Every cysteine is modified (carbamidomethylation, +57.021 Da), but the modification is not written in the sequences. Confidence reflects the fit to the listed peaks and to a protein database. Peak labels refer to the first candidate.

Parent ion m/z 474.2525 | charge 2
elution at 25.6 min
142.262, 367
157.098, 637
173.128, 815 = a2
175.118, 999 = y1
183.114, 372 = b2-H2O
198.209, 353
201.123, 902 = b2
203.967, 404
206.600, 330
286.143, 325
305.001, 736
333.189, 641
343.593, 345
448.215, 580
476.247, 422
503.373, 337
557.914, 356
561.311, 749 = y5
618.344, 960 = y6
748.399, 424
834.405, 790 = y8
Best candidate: ISEGAAMIR
Chance of being right: 99%
Molecular formula: C39H70N12O13S
Mass error: -0.2 ppm
Intensity explained: 47%
Backbone bonds with an ion: 5 of 8
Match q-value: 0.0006
Protein: Pyridoxal 5'-phosphate synthase subunit PdxS (pdxS, P9WII9)
Protein positions: 144-152
Residues the ladder does not order: A5-I8

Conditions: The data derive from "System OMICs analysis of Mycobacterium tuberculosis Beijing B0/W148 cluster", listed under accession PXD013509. Origin (species): Mycobacterium tuberculosis. For digestion, trypsin was used. The experiment used Q Exactive as its mass spectrometer.